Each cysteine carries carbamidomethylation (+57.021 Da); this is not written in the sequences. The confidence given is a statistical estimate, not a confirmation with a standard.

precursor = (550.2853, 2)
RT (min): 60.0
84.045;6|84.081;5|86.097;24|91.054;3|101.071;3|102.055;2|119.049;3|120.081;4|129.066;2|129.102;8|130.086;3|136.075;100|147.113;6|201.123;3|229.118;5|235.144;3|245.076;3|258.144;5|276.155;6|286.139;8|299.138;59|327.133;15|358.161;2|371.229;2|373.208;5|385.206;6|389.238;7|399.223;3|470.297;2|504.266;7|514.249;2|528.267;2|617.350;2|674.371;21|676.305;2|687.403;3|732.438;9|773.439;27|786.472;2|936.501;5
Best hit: YYVGIDLEK
Confidence: 0.99
Mods: none
Molecular formula: C52H78N10O16
Explained intensity: 87%
Bonds covered: 8 of 8
Measured neutral mass: 1098.556 Da
Stretches of unproven order: none
Peak identities:
mz,ion
84.045,imm. E-H2O
84.081,imm. K-NH3
86.097,imm. L/I
102.055,imm. E
129.102,y1-H2O+
130.086,y1-NH3+
136.075,imm. Y
147.113,y1+
201.123,internal-ID-CO
229.118,internal-ID
258.144,y2-H2O+
276.155,y2+
286.139,internal-GID
299.138,a2+
327.133,b2+
358.161,internal-DLE
371.229,y3-H2O+
385.206,internal-VGID
389.238,y3+
399.223,internal-GIDL
504.266,y4+
617.350,y5+
674.371,y6+
773.439,y7+
936.501,y8+

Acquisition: The sample is from Segatella baroniae B14. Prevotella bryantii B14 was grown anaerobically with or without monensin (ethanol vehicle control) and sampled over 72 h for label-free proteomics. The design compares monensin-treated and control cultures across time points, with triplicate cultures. The sample: strain: B14; material: cells; medium: M2-B. Digestion: trypsin. Instrument: Q Exactive HF; fragmentation: HCD.